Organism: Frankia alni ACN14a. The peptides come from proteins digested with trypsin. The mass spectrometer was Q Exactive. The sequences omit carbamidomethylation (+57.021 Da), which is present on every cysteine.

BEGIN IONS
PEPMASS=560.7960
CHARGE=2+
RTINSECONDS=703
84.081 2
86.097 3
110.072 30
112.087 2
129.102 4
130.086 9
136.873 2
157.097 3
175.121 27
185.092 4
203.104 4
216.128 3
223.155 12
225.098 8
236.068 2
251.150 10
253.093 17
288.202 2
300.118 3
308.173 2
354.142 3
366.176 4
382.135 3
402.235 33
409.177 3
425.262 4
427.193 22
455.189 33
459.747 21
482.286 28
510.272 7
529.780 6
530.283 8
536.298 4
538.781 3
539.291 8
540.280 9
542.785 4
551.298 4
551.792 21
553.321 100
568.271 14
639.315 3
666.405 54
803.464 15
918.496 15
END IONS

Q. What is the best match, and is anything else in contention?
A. TTDHIAGHLR (confidence 99%)

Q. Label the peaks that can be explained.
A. {"175.121": "y1 +R", "288.202": "y2 +L", "425.262": "y3 +H", "482.286": "y4 +G", "553.321": "y5 +A", "666.405": "y6 +I", "803.464": "y7 +H", "402.235": "y7^2", "918.496": "y8 +D", "459.747": "y8^2", "510.272": "y9^2 +T", "203.104": "b2 +TT", "455.189": "b4 +DH", "568.271": "b5 +I", "639.315": "b6 +A", "536.298": "y5-17", "185.092": "b2-18", "300.118": "b3-18", "427.193": "a4", "540.280": "a5", "551.792": "parent-18^2", "223.155": "internal HI-28", "225.098": "internal DH-28", "251.150": "internal HI", "253.093": "internal DH", "308.173": "internal GHL", "354.142": "internal TDH", "366.176": "internal DHI", "86.097": "immonium L/I", "110.072": "immonium H", "112.087": "immonium R-17"}

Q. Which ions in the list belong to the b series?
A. b2, b4, b5 and b6.

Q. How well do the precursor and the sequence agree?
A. By calculation the m/z is 560.7965, which means an error of -0.9 ppm.